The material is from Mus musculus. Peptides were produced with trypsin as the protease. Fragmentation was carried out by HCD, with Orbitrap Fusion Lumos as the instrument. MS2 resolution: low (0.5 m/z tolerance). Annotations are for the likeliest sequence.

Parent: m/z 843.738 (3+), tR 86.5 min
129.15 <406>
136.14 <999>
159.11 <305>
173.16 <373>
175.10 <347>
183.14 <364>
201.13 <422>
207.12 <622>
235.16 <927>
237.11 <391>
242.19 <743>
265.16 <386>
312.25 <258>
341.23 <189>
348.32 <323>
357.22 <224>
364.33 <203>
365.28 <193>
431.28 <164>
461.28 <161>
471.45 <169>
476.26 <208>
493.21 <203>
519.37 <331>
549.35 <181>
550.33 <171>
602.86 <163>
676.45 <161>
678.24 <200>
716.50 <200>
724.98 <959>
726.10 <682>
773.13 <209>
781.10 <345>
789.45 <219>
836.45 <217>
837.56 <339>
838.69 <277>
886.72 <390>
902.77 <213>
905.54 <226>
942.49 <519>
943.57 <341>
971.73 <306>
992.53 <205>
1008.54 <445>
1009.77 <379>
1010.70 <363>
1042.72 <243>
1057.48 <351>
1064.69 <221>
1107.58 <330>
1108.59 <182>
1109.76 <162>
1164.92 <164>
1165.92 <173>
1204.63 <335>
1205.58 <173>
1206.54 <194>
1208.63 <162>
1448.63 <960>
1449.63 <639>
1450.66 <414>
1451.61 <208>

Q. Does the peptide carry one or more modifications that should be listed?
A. Nope.

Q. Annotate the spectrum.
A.
y1 +R: 175.10
y4 +MKD: 549.35
y5 +E: 678.24
y7 +TY: 942.49
y8 +D: 1057.48
y9 +F: 1204.63
y9^2+: 602.86
y10^2+ +F: 676.45
y11 +P: 1448.63
y11^2+: 724.98
y12^2+ +E: 789.45
b2 +AY: 235.16
b3 +I: 348.32
b4 +Q: 476.26
a2: 207.12
imm. Y: 136.14
y7 isotope: 943.57
y9 isotope: 1205.58
y11 isotope: 1449.63

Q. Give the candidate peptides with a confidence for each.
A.
1. AYIQITYVEPFFDTYEMKDR (99%)

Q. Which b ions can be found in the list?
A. b2, b3 and b4.